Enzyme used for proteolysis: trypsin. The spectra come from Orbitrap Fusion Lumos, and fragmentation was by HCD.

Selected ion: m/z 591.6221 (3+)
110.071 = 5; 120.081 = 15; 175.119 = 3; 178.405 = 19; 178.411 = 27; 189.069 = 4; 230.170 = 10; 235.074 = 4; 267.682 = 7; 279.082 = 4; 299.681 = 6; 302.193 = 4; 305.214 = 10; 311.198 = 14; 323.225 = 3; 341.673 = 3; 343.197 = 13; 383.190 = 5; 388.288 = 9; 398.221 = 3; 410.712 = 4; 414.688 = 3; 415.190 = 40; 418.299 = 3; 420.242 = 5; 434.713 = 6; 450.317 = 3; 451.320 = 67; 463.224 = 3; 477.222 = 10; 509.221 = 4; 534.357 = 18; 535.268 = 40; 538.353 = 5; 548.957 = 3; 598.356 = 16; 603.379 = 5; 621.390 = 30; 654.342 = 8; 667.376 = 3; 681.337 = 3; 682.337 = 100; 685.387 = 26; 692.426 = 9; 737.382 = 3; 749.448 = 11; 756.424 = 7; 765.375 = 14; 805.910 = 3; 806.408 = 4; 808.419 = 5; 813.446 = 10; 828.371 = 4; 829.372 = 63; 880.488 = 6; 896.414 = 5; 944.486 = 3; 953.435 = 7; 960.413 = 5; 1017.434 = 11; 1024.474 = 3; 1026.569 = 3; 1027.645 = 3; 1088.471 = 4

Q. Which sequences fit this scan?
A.
- [TMTpro]-DDFM[Oxidation]MGASM[Oxidation]K[TMTpro] (confidence 0.99)

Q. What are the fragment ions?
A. 120.08: imm F, 189.07: int(MG), 235.07: int(SM[Oxidation]), 267.68: y2-CH4SO 2+, 279.08: int(M[Oxidation]M), 299.68: y2 2+, 305.21: tag ion, 311.20: y3-CH4SO 2+, 343.20: y3 2+, 398.22: y5-H2O 2+, 420.24: b1, 451.32: y1, 534.36: y2-CH4SO, 535.27: b2, 598.36: y2, 621.39: y3-CH4SO, 654.34: a3, 667.38: y3-H2O, 682.34: b3, 685.39: y3, 692.43: y4-CH4SO, 749.45: y5-CH4SO, 756.42: y4, 765.38: b4-CH4SO, 813.45: y5, 829.37: b4, 880.49: y6-CH4SO, 896.41: b5-CH4SO, 944.49: y6, 953.44: b6-CH4SO, 960.41: b5, 1017.43: b6, 1024.47: b7-CH4SO, 1088.47: b7

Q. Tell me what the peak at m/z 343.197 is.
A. The peak at m/z 343.197 comes from y3 2+, that is, the last 3 residues (SMK), charge 2+.